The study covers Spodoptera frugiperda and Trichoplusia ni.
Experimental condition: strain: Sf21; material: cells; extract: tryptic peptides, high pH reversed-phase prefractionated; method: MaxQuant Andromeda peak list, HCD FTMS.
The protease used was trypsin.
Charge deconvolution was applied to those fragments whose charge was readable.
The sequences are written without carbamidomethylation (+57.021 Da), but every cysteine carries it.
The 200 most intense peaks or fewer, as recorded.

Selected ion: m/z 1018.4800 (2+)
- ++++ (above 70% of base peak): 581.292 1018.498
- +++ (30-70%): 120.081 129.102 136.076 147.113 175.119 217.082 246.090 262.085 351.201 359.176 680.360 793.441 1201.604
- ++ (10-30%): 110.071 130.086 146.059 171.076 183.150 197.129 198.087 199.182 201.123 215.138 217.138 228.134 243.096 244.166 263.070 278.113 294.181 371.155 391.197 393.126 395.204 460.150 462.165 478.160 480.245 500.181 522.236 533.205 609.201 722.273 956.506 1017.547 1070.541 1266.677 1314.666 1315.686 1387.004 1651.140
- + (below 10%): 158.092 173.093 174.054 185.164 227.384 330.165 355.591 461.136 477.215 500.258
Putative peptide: TDM(ox)NMLIMNYLVTEGFK (probable, 85%); or TDMNM(ox)LIMNYLVTEGFK (outside chance, 10%)
The fragments leave the site open.
Mods: oxidation on M3 | Elemental formula: C89H142N20O28S3 | Precursor mass error: -0.5 ppm | Explained intensity: 59% | Bond coverage: 13 of 16 | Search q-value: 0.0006
Labelled peaks for the leading candidate: 147.113 = y_1 | 294.181 = y_2 | 351.201 = y_3 | 480.245 = y_4 | 581.292 = y_5 | 680.360 = y_6 | 793.441 = y_7 | 956.506 = y_8 | 1070.541 = y_9 | 1314.666 = y_11 | 217.082 = b_2 | 478.160 = b_4 | 609.201 = b_5 | 129.102 = y_1-18 | 130.086 = y_1-17 | 460.150 = b_4-18 | 461.136 = b_4-17 | 201.123 = internal VT | 246.090 = internal NM | 262.085 = internal M(ox)N | 263.070 = internal DM(ox) | 278.113 = internal NY | 330.165 = internal VTE | 359.176 = internal NML | 391.197 = internal NYL | 393.126 = internal M(ox)NM | 522.236 = internal IMNY | 120.081 = immonium F | 136.076 = immonium Y